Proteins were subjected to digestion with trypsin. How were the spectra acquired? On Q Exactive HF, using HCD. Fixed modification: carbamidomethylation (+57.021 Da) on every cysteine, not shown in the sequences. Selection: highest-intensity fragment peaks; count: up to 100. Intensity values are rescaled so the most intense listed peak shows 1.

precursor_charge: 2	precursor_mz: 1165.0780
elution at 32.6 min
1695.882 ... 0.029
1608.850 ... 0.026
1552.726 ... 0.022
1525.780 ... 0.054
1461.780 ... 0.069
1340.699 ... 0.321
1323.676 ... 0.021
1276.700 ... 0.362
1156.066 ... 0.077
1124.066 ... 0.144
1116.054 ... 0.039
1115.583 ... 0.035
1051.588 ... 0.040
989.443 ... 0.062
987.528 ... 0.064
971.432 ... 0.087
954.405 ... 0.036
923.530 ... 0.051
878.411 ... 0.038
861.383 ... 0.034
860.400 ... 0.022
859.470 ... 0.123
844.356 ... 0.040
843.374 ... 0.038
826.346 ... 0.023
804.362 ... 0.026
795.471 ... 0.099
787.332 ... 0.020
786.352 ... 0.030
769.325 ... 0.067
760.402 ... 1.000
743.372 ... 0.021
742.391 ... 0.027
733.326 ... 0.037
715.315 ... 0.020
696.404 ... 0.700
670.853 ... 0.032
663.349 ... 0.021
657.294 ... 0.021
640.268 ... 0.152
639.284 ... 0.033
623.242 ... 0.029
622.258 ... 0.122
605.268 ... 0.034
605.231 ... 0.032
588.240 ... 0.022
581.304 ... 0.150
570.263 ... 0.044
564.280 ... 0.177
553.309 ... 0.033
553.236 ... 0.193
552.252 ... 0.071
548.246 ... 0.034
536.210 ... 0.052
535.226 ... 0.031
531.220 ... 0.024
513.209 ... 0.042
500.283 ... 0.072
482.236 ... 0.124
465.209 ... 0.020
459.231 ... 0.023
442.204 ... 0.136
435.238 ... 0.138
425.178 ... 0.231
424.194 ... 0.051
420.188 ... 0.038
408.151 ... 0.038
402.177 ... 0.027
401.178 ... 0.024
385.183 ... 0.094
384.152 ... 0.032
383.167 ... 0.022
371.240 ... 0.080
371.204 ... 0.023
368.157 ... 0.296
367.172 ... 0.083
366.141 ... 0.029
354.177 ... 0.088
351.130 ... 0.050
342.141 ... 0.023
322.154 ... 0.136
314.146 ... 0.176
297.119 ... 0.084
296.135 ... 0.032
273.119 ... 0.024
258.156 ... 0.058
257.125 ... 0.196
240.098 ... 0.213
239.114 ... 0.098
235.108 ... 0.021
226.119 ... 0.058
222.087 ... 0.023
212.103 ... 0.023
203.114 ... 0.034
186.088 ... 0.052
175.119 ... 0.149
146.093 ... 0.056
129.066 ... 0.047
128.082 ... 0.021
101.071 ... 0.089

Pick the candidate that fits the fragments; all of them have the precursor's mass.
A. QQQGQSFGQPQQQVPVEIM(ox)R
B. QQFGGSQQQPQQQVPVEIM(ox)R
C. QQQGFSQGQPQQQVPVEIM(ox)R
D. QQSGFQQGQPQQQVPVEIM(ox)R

A
Looking at matched b and y ions, we get 20 for A, 16 for B, 18 for C and 18 for D.

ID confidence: 99%
Fragment assignments:
* 175.119 = y1
* 322.154 = y2
* 435.238 = y3
* 564.280 = y4
* 663.349 = y5
* 760.402 = y6
* 859.470 = y7
* 987.528 = y8
* 1115.583 = y9
* 1340.699 = y11
* 670.853 = y11(2+)
* 1525.780 = y13
* 257.125 = b2
* 385.183 = b3
* 442.204 = b4
* 570.263 = b5
* 657.294 = b6
* 804.362 = b7
* 861.383 = b8
* 989.443 = b9
* 258.156 = y2-CH4SO
* 371.240 = y3-CH4SO
* 500.283 = y4-CH4SO
* 696.404 = y6-CH4SO
* 742.391 = y6-H2O
* 743.372 = y6-NH3
* 795.471 = y7-CH4SO
* 923.530 = y8-CH4SO
* 1051.588 = y9-CH4SO
* 1276.700 = y11-CH4SO
* 1323.676 = y11-NH3
* 1461.780 = y13-CH4SO
* 1608.850 = y14-CH4SO
* 1695.882 = y15-CH4SO
* 239.114 = b2-H2O
* 240.098 = b2-NH3
* 367.172 = b3-H2O
* 368.157 = b3-NH3
* 424.194 = b4-H2O
* 425.178 = b4-NH3
* 552.252 = b5-H2O
* 553.236 = b5-NH3
* 639.284 = b6-H2O
* 640.268 = b6-NH3
* 786.352 = b7-H2O
* 787.332 = b7-NH3
* 843.374 = b8-H2O
* 844.356 = b8-NH3
* 971.432 = b9-H2O
* 1552.726 = b14-NH3
* 101.071 = a1
* 1156.066 = parent-H2O(2+)
* 186.088 = int(QG)
* 226.119 = int(QP)
* 235.108 = int(SF)
* 273.119 = int(GQS)
* 314.146 = int(QQG)
* 354.177 = int(QPQ)
* 401.178 = int(QGQS)
* 420.188 = int(GQSF)
* 482.236 = int(QPQQ)
* 581.304 = int(PQQQV)